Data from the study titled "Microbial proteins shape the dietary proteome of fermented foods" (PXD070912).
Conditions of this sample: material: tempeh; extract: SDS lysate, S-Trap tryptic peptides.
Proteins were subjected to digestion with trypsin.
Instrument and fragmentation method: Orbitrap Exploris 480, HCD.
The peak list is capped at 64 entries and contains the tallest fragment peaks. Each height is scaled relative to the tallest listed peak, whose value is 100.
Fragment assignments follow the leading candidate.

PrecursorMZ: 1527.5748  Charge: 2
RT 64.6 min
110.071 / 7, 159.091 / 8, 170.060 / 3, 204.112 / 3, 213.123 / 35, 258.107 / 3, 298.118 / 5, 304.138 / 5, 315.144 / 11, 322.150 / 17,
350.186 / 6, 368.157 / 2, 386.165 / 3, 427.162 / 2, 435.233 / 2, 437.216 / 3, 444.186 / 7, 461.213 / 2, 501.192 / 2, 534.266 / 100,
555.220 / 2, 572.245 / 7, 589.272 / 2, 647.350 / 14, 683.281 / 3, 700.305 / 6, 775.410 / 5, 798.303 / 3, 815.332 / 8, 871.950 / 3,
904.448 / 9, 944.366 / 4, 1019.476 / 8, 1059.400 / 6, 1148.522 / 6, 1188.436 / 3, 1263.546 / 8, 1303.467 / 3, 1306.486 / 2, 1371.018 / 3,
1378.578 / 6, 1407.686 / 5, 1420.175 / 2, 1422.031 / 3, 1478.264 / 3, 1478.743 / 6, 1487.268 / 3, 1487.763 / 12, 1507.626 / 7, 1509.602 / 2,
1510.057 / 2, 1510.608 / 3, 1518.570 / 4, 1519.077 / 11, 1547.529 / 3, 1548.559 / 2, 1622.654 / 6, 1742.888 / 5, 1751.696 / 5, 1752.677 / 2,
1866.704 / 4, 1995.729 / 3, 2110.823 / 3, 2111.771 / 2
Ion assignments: 213.123 -> y2, 350.186 -> y3, 437.216 -> y4, 534.266 -> y5, 647.350 -> y6, 775.410 -> y7, 904.448 -> y8, 1019.476 -> y9, 1148.522 -> y10, 1263.546 -> y11, 1378.578 -> y12, 1507.626 -> y13, 1622.654 -> y14, 1751.696 -> y15, 1866.704 -> y16, 1995.729 -> y17, 315.144 -> b2, 444.186 -> b3, 572.245 -> b4, 700.305 -> b5, 815.332 -> b6, 944.366 -> b7, 1059.400 -> b8, 1188.436 -> b9, 1303.467 -> b10, 1547.529 -> b12, 298.118 -> b2-NH3, 427.162 -> b3-NH3, 555.220 -> b4-NH3, 683.281 -> b5-NH3, 798.303 -> b6-NH3, 1518.570 -> prec-H2O++, 1519.077 -> prec-NH3++, 258.107 -> internal QE, 304.138 -> internal PSH-H2O, 322.150 -> internal PSH, 368.157 -> internal QEQ-H2O, 386.165 -> internal QEQ, 435.233 -> internal IPSH, 501.192 -> internal EQQD, 110.071 -> imm. H, 159.091 -> imm. W
Peptide: WQEQQDEDEDEDEDDEDEQIPSHPP, probability 99%
Modified residues: none
Molecular formula: C124H172N32O59
Theoretical neutral mass: 3053.1442 Da
Precursor error: -3.0 ppm
Share of listed intensity explained: 83%
Cleavages seen: 22 of 24
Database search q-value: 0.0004
Termini: one end was not made by the enzyme